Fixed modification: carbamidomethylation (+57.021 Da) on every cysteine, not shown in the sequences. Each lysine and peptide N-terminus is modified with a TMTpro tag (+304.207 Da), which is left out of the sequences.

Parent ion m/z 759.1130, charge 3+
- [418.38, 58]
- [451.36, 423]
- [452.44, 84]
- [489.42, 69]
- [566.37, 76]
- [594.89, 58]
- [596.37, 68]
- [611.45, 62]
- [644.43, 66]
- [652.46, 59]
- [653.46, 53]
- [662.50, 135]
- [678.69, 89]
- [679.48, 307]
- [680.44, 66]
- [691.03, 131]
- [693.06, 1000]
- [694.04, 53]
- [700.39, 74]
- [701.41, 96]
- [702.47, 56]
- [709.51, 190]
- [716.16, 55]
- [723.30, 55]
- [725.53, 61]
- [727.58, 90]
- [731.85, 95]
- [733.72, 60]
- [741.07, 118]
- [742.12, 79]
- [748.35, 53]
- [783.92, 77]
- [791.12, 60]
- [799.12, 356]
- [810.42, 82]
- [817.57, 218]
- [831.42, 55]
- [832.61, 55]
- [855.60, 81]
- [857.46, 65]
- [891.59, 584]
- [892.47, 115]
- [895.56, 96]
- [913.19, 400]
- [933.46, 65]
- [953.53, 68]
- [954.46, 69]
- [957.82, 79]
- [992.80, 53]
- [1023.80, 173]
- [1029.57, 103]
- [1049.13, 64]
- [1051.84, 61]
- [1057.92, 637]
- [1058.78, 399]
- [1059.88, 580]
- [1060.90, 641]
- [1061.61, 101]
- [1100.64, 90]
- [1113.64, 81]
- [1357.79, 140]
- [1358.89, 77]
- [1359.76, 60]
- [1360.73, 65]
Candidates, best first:
* GSFLWGKPDLDK (firm, 99%)
Calculated mass: 2274.3194 Da
Mass error: -1.0 ppm
Cleavages seen: 8 of 11
Measured neutral mass: 2274.317 Da
Stretches of unproven order: S2-F3, G6-K7, P8-D9
Explained peaks: 451.36 is y1; 452.44 is y1 13C; 566.37 is y2; 596.37 is b3; 662.50 is y6^2+ or y3-17; 679.48 is y3; 680.44 is y3 13C; 691.03 is y7^2+; 693.06 is b7^2+; 709.51 is b4; 783.92 is y8^2+; 799.12 is b9^2+; 855.60 is b10^2+; 891.59 is y5; 892.47 is y5 13C; 895.56 is b5; 913.19 is b11^2+; 957.82 is y11^2+

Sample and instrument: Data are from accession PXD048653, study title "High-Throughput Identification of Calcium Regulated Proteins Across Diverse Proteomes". The specimen is from Homo sapiens. The sample: strain: HEK293T; material: cell lysate, soluble fraction after heating; treatment: thermal gradient 42-62 °C (PISA); fraction: 3. Protease used: trypsin. Acquisition details: instrument Orbitrap Eclipse, fragmentation CID. Low-resolution MS/MS; allow 0.5 m/z on fragment masses.